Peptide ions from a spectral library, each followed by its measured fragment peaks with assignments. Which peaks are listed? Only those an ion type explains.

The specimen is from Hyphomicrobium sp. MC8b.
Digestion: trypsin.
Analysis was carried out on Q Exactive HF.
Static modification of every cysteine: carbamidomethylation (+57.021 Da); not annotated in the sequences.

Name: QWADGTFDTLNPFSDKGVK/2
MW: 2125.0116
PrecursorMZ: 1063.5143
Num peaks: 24
147.113 16 y1
159.092 13 imm(W)
287.150 43 a2
297.134 20 b2-H2O
298.119 30 b2-NH3
303.202 21 y3
315.142 8 b2
386.183 8 b3
431.300 30 y4
447.187 15 internal PFSD
483.197 30 b4-H2O
575.283 20 internal PFSDK
633.357 21 y6
877.476 100 y8
991.520 43 y9
1054.519 15 precursor-H2O++
1055.007 19 precursor-NH3++
1104.597 24 y10
1205.656 33 y11
1231.539 9 b11-H2O
1320.679 31 y12
1467.744 26 y13
1625.827 27 y15
1811.855 17 y17
Assignment confidence: almost certain, 99%

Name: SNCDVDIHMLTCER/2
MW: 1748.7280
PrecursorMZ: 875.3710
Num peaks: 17
133.043 14 imm(C(cam))
175.119 34 y1
202.082 28 b2
276.065 13 internal CD
375.133 8 internal CDV
460.115 9 b4-NH3
473.712 8 y7++
477.139 25 b4
490.161 12 internal CDVD
565.242 24 y4
678.315 38 y5
809.364 61 y6
946.421 100 y7
1059.505 34 y8
1174.526 50 y9
1273.617 21 y10
1388.633 9 y11
Assignment confidence: almost certain, 99%

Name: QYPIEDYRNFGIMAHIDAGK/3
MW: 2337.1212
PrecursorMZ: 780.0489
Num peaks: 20
186.124 18 y2-H2O
204.134 34 y2
264.134 100 a2
274.118 38 b2-H2O
275.172 41 y3
292.128 13 b2
366.176 16 internal HID
390.198 54 y4
437.214 13 internal AHID
455.214 17 internal PIED
503.283 37 y5
640.343 37 y6
711.377 18 y7
796.908 34 y14++
842.419 18 y8
854.417 14 y15++
918.934 18 y16++
975.473 14 y17++
1012.533 15 y10
1024.006 40 y18++
Assignment confidence: almost certain, 99%

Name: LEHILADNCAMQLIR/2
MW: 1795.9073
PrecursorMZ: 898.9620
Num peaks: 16
175.119 21 y1
223.155 29 internal HI-CO
242.149 5 internal QL
251.150 16 internal HI
267.109 11 internal EH
362.182 14 b3-H2O
380.192 87 b3
465.281 13 a4
493.274 20 b4
606.359 7 b5
891.439 4 y7
1005.490 35 y8
1120.519 29 y9
1191.555 59 y10
1304.646 100 y11
1417.732 29 y12
Assignment confidence: almost certain, 99%

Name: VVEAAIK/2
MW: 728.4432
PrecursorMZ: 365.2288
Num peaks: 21
72.081 100 imm(V)
84.081 4 imm(K-NH3)
86.097 15 imm(L/I)
129.102 8 y1-H2O
130.087 7 y1-NH3
147.113 17 y1
171.149 42 a2
199.144 6 b2
201.087 8 internal EA
201.123 1 internal VE-CO
229.119 4 internal VE
254.114 4 internal EAA-H2O
260.197 11 y2
272.124 17 internal EAA
300.154 7 internal VEA
331.233 4 y3
371.191 4 internal VEAA
402.271 7 y4
513.302 1 y5-H2O
531.313 9 y5
630.380 4 y6
Assignment confidence: almost certain, 99%